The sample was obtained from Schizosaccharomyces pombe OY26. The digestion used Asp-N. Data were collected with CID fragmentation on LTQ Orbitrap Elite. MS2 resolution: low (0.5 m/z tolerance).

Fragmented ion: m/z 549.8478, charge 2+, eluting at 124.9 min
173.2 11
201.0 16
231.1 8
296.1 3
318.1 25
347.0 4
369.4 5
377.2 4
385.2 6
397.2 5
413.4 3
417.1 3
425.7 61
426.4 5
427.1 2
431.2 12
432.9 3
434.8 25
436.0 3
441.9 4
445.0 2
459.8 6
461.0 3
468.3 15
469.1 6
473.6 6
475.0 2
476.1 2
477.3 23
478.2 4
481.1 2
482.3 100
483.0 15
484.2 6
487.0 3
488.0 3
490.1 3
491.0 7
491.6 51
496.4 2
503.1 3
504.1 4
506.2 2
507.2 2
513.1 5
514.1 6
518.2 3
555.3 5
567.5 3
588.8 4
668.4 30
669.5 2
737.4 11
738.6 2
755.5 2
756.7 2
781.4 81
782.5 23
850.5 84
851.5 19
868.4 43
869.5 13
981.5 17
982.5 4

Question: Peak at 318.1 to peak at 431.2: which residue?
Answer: Spacing 113.1 -> leucine or isoleucine (L/I), residue mass 113.1.

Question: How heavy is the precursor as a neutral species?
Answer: Subtract 1.00728 from the m/z and multiply the result by 2: 1097.681 Da.

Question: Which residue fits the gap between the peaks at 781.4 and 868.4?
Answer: Gap: 87.0 | Match: serine (S) | Residue mass: 87.0

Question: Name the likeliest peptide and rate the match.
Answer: DLRVALLSLV (near certain)

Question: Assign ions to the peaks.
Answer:
201.0,a2
231.1,y2
318.1,y3
385.2,b3
431.2,y4
434.8,b8(2+)
555.3,b5
668.4,b6
669.5,b6 13C
781.4,b7
782.5,b7 13C
850.5,b8-H2O
868.4,b8
869.5,b8 13C
981.5,b9
982.5,b9 13C

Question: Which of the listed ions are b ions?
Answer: b3, b5, b6, b7, b8 and b9.

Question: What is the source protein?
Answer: Glucosidase 2 subunit beta (gtb1, Q9USH8), residues 208 to 217.

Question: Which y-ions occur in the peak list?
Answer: y2, y3 and y4.

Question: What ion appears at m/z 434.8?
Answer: At m/z 434.8 the ion is b8(2+), which denotes the first 8 residues (DLRVALLS), charge 2+.